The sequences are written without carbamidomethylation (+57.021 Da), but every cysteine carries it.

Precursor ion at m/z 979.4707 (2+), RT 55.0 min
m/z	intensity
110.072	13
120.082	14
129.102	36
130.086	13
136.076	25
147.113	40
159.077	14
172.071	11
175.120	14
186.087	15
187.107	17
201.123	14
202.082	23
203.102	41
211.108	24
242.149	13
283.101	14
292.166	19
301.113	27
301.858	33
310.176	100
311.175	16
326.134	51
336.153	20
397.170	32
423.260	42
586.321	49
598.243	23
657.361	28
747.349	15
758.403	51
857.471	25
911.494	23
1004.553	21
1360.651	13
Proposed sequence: [Gln->pyro-Glu]-QVDANSGGNQFVTAYIYK
Posterior probability: 99%
Calculated mass: 1956.9218 Da; Explained intensity: 76%; Bond coverage: 12 of 17; Order not fixed by the main ion series: Q1-V2, N5-S6, G7-Q10
Ions assigned: 120.082 (imm. F), 129.102 (y1-H2O+), 130.086 (y1-NH3+), 136.076 (imm. Y), 147.113 (y1+), 172.071 (internal GN), 186.087 (internal AN), 201.123 (internal VT), 202.082 (internal NS), 211.108 (b2+), 292.166 (y2-H2O+), 301.113 (internal DAN), 310.176 (y2+), 326.134 (b3+), 336.153 (internal TAY), 397.170 (b4+), 423.260 (y3+), 586.321 (y4+), 598.243 (b6+), 657.361 (y5+), 758.403 (y6+), 857.471 (y7+), 1004.553 (y8+)

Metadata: enzyme=trypsin. Mass spectrometer: Q Exactive. Fragmentation method: HCD.